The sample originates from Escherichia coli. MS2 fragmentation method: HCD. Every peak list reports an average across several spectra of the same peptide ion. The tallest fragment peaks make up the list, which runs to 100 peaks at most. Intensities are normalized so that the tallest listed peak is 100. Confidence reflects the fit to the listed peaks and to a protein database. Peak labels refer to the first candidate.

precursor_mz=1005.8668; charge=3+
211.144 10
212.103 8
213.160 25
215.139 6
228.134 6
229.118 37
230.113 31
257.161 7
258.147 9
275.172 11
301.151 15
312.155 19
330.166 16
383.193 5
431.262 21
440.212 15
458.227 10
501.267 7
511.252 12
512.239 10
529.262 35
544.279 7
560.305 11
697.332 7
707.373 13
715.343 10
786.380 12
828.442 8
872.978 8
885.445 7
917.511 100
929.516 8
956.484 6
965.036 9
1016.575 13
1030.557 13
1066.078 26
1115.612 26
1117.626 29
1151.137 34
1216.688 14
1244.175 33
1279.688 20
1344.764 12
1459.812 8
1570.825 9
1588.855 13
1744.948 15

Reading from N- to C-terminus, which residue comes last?
The residue is lysine (K).

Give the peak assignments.
y(2)+ (275.17) | y(4)+ (431.26) | y(5)+ (560.31) | y(6)+ (707.37) | y(8)+ (917.51) | y(9)+ (1016.58) | y(10)+ (1117.63) | y(11)+ (1216.69) | y(13)+ (1459.81) | y(14)+ (1588.86) | y(16)+ (1744.95) | y(16)++ (872.98) | y(17)++ (929.52) | y(18)++ (965.04) | y(19)++ (1030.56) | y(20)++ (1066.08) | y(21)++ (1115.61) | y(22)++ (1151.14) | y(23)++ (1244.18) | y(24)++ (1279.69) | b(2)+ (229.12) | b(3)+ (330.17) | b(4)+ (458.23) | b(5)+ (529.26) | b(6)+ (715.34) | b(7)+ (786.38) | b(8)+ (885.45) | b(9)+ (956.48) | y(2)-H2O+ (257.16) | y(2)-NH3+ (258.15) | b(3)-H2O+ (312.16) | b(4)-H2O+ (440.21) | b(5)-H2O+ (511.25) | b(5)-NH3+ (512.24) | b(6)-H2O+ (697.33) | a(5)+ (501.27) | internal PL (211.14) | internal TQ-H2O (212.10) | internal LT (215.14) | internal VQ (228.13) | internal TQ (230.11) | internal TQA (301.15) | internal PLFEG (544.28)

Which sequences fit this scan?
DLTQAWAVAMALGVEDKVTVPLFEGVQK
Probability correct: 99%
Other contenders: nothing close

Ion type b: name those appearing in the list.
b2, b3, b4, b5, b6, b7, b8 and b9.

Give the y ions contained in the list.
y2, y4, y5, y6, y8, y9, y10, y11, y13, y14, y16, y17, y18, y19, y20, y21, y22, y23 and y24.

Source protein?
Thiol:disulfide interchange protein DsbA (dsbA, P0AEG4), residues 90 to 117.